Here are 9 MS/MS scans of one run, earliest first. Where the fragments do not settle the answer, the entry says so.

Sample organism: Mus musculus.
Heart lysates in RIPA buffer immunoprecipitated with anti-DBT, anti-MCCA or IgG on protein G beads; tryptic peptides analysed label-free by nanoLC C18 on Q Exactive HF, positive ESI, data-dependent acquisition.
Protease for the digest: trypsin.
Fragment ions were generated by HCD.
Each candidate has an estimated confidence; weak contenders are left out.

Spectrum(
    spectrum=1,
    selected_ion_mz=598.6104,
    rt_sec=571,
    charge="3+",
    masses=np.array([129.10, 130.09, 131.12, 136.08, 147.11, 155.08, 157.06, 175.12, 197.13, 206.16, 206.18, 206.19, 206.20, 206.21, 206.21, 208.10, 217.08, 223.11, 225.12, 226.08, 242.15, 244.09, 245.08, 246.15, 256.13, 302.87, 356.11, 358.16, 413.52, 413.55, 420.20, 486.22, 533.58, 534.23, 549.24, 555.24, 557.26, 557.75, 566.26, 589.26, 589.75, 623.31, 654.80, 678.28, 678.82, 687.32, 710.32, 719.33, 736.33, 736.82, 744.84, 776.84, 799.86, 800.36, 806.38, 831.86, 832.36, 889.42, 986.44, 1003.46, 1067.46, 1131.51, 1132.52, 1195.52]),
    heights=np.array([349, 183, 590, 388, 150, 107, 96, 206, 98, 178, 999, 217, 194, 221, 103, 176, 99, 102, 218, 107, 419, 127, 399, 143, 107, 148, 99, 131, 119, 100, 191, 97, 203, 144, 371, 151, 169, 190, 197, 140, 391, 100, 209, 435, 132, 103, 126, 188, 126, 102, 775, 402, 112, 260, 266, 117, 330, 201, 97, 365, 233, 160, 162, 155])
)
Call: none found
Measured neutral mass: 1792.809 Da

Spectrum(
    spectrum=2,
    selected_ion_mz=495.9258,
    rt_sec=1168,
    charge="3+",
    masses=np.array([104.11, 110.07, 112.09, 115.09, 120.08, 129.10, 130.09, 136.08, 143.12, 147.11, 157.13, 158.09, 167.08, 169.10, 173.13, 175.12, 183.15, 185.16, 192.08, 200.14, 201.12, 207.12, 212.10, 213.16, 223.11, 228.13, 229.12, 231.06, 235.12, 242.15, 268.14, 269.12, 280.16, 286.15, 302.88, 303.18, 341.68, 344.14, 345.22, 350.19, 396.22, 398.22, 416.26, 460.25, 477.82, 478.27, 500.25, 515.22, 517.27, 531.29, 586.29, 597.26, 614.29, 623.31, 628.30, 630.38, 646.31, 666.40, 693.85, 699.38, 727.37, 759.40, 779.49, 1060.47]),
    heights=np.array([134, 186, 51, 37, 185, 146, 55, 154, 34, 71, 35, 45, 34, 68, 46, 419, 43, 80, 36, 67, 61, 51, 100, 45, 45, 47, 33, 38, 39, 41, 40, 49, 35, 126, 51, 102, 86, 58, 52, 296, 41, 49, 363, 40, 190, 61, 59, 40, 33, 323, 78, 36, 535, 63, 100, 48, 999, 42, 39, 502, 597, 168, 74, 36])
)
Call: VERDNLIDDLQR (99%)
Molecular formula: C61H104N20O23; Precursor error: -1.8 ppm; Protein's organism: Mus musculus; Measured neutral mass: 1484.756 Da
Ion assignments: 175.12 y1 | 303.18 y2 | 416.26 y3 | 531.29 y4 | 646.31 y5 | 759.40 y6 | 693.85 y11^2 | 229.12 b2 | 500.25 b4 | 614.29 b5 | 727.37 b6 | 158.09 y1-17 | 286.15 y2-17 | 628.30 y5-18 | 597.26 b5-17 | 201.12 a2 | 586.29 a5 | 699.38 a6 | 200.14 internal NL-28 | 228.13 internal NL | 231.06 internal DD | 242.15 internal LQ | 344.14 internal IDD | 515.22 internal ERDN | 112.09 immonium R-17

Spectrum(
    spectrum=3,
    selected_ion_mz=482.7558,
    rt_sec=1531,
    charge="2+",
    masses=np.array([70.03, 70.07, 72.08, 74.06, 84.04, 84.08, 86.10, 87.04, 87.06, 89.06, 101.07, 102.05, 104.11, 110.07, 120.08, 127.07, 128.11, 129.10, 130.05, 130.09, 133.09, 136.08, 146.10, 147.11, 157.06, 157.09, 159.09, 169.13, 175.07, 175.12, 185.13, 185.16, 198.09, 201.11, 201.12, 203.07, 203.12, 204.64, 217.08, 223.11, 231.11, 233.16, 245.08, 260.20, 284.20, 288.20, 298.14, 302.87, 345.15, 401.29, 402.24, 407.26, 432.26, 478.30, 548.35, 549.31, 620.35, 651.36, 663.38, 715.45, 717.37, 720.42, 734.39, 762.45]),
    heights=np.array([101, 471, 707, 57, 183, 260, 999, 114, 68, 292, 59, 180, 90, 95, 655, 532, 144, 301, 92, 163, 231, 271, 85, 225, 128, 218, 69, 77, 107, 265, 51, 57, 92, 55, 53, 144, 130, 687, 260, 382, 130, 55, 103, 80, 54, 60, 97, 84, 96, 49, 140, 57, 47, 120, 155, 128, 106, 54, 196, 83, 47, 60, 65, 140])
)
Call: [+26.0157]-FGNAFLNR (35%)
Measured neutral mass: 963.497 Da
Ion assignments: 175.12 y1 | 402.24 y3 | 549.31 y4 | 620.35 y5 | 734.39 y6 | 231.11 b2 | 345.15 b3 | 717.37 y6-17 | 146.10 a1 | 203.12 a2 | 86.10 immonium L/I | 87.06 immonium N | 120.08 immonium F

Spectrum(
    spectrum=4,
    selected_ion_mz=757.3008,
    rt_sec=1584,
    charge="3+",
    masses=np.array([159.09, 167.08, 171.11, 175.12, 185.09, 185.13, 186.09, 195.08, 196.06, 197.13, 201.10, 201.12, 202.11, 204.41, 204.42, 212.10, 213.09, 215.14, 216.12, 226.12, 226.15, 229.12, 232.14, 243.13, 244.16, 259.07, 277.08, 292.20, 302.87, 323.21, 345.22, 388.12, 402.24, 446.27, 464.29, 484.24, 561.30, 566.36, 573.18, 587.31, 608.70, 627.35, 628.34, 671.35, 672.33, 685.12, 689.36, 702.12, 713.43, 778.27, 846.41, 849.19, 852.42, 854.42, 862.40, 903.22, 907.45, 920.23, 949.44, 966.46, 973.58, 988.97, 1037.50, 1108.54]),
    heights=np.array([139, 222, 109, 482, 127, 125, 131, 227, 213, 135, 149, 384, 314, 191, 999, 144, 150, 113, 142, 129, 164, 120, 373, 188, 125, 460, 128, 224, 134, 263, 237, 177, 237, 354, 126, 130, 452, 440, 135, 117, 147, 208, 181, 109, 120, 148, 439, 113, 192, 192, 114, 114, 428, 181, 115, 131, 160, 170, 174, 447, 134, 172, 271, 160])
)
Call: EM[+15.9949]EENFALEAANYQDTIGR with an iron(III) ion in place of three protons (+52.911 Da) (unlocalised) (90%)
Protein's organism: Mus musculus; Measured neutral mass: 2268.881 Da
Ion assignments: 175.12 y1 | 232.14 y2 | 345.22 y3 | 446.27 y4 | 561.30 y5 | 689.36 y6 | 852.42 y7 | 966.46 y8 | 1037.50 y9 | 1108.54 y10 | 277.08 b2 | 702.12 b5 | 849.19 b6 | 920.23 b7 | 671.35 y6-18 | 672.33 y6-17 | 949.44 y8-17 | 213.09 b2-64 | 259.07 b2-18

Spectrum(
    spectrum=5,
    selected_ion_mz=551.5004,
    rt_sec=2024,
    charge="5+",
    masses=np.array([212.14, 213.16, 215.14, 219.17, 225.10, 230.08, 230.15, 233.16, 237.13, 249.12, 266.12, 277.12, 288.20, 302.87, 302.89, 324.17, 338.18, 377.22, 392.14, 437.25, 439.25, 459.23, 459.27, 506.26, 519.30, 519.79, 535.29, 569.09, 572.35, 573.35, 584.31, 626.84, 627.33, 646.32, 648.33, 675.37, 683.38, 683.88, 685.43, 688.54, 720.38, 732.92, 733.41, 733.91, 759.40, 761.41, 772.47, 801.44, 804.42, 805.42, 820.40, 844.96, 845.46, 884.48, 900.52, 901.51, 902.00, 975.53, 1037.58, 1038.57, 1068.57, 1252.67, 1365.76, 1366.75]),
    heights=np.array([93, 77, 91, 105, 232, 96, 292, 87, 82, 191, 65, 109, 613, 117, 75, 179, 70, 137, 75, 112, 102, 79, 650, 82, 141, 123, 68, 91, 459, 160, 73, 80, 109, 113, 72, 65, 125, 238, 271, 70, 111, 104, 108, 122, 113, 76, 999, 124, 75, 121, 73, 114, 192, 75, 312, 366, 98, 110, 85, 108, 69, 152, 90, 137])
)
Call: ITKFEN[+0.9840]AFLSHVISQHQSLLGNIR (60%); or ITKFENAFLSHVISQHQSLLGNIR isolated at M+1 (15%); or ITKFENAFLSHVISQHQ[+0.9840]SLLGNIR (5%)
Measured neutral mass: 2752.466 Da
Ion assignments for the first candidate: 288.20 y2 | 459.27 y4 | 572.35 y5 | 685.43 y6 | 772.47 y7 | 900.52 y8 | 1037.58 y9 | 519.30 y9^2 | 1252.67 y11 | 626.84 y11^2 | 1365.76 y12 | 683.38 y12^2 | 732.92 y13^2 | 801.44 y14^2 | 844.96 y15^2 | 901.51 y16^2 | 804.42 y21^3 | 215.14 b2 | 212.14 internal TK-18 | 213.16 internal VI | 225.10 internal SH | 230.15 internal TK | 237.13 internal HV | 249.12 internal FE-28 | 266.12 internal QH | 277.12 internal FE | 324.17 internal SHV | 338.18 internal LSH | 377.22 internal TKF | 392.14 internal FEN[+0.9840] | 437.25 internal LSHV | 506.26 internal TKFE | 627.33 y11^2+i | 845.46 y15^2+i

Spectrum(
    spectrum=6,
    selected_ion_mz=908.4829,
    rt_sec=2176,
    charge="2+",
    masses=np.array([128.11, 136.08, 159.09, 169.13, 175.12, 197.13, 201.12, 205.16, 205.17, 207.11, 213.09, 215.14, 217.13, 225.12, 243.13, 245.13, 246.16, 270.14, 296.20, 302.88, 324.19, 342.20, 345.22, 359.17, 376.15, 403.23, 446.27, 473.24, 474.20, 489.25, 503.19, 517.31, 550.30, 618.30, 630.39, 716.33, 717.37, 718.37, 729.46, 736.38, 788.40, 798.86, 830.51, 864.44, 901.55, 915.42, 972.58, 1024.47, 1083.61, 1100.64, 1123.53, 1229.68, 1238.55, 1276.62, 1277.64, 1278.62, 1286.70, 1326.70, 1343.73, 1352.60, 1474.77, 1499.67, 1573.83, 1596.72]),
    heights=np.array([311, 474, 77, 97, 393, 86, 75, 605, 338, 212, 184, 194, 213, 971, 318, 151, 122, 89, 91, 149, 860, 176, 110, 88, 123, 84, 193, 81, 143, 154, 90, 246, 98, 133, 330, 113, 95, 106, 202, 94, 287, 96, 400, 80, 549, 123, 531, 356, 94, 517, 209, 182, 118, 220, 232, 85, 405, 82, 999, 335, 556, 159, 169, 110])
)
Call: [+42.0106]-ISVMGGEQAATVLATVAR (80%)
Measured neutral mass: 1814.951 Da
Ion assignments: 175.12 y1 | 246.16 y2 | 345.22 y3 | 446.27 y4 | 517.31 y5 | 630.39 y6 | 729.46 y7 | 830.51 y8 | 901.55 y9 | 972.58 y10 | 1100.64 y11 | 1229.68 y12 | 1286.70 y13 | 1343.73 y14 | 1474.77 y15 | 1573.83 y16 | 243.13 b2 | 342.20 b3 | 473.24 b4 | 716.33 b7 | 915.42 b9 | 1083.61 y11-17 | 1326.70 y14-17 | 225.12 b2-18 | 324.19 b3-18 | 128.11 a1 | 215.14 a2 | 201.12 internal TV

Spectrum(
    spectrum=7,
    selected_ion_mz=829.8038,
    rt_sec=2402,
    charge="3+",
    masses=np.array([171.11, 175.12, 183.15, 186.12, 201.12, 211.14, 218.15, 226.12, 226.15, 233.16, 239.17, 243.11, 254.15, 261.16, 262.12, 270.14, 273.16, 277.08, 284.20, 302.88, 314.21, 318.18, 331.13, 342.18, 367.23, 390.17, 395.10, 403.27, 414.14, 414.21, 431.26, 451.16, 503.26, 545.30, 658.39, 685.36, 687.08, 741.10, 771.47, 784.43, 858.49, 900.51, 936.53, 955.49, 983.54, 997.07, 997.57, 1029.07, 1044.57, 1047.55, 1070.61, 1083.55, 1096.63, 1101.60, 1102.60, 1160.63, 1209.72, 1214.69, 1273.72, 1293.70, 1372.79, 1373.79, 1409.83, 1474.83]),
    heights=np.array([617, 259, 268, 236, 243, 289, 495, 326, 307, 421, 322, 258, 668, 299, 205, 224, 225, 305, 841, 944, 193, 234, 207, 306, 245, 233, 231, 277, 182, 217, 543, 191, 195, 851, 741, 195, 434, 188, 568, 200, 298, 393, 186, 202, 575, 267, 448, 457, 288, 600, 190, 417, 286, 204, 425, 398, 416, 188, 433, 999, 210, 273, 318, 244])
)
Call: IGLFGGAGVGK[+57.0215]TVLIM[+15.9949]ELINNVAK (70%)
Measured neutral mass: 2486.390 Da
Ion assignments: 218.15 y2 | 273.16 y5^2 | 658.39 y6 | 771.47 y7 | 900.51 y8 | 1047.55 y9 | 1160.63 y10 | 1273.72 y11 | 1372.79 y12 | 858.49 y15^2 | 936.53 y17^2 | 1102.60 y21^2 | 171.11 b2 | 284.20 b3 | 431.26 b4 | 545.30 b6 | 1214.69 b13 | 1029.07 b20^2 | 201.12 y2-17 | 983.54 y9-64 | 1096.63 y10-64 | 1209.72 y11-64 | 1409.83 y13-64 | 1070.61 y21-64^2 | 403.27 a4 | 243.11 internal GGAG | 262.12 internal FGG | 314.21 internal TVL | 318.18 internal GLF | 342.18 internal INN | 390.17 internal IM[+15.9949]E | 1373.79 y12+i

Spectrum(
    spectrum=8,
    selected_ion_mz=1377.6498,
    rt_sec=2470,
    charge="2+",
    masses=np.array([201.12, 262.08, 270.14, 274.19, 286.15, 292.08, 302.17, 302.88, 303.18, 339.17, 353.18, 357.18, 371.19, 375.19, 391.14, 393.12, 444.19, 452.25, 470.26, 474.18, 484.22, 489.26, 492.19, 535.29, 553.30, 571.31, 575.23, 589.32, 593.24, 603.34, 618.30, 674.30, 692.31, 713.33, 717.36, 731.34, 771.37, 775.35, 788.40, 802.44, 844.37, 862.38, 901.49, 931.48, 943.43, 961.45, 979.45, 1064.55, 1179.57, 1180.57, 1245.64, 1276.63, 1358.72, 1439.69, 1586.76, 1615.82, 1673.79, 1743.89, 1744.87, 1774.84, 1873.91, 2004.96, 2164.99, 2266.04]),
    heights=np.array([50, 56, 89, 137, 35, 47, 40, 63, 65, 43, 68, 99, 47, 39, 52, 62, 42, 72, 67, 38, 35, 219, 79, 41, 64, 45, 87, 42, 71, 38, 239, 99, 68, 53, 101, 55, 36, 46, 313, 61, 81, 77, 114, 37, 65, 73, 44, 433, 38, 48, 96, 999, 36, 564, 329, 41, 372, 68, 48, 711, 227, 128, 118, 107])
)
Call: YC[+57.0215]GQLQM[+15.9949]IQ[+0.9840]EQISNLEAQITDVR (75%); or YC[+57.0215]GQLQ[+0.9840]M[+15.9949]IQEQISNLEAQITDVR (5%)
Measured neutral mass: 2753.285 Da
Ion assignments for the first candidate: 274.19 y2 | 603.34 y5 | 802.44 y7 | 931.48 y8 | 1245.64 y11 | 1358.72 y12 | 1615.82 y14 | 1744.87 y15

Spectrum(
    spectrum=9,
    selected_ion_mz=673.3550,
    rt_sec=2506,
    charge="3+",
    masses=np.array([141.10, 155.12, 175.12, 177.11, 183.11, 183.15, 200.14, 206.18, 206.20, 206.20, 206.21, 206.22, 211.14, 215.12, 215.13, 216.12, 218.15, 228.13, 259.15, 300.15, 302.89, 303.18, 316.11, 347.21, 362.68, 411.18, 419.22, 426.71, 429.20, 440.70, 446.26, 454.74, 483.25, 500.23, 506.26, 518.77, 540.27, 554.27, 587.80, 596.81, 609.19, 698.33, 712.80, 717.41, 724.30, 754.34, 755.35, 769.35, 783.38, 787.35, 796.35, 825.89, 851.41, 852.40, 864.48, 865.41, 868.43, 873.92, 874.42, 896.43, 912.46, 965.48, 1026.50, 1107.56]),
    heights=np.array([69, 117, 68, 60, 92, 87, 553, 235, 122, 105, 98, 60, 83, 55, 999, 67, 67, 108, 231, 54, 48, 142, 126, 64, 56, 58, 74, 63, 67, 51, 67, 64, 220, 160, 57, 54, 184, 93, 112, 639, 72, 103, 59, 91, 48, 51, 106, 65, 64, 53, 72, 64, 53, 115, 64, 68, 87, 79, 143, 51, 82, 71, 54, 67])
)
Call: [+42.0106]-SGELAVQALDQFATVVEAK (40%)
Measured neutral mass: 2017.043 Da
Ion assignments: 218.15 y2 | 446.26 y4 | 717.41 y7 | 864.48 y8 | 1107.56 y10 | 316.11 b3 | 429.20 b4 | 500.23 b5 | 1026.50 b10 | 200.14 y2-18 | 411.18 b4-18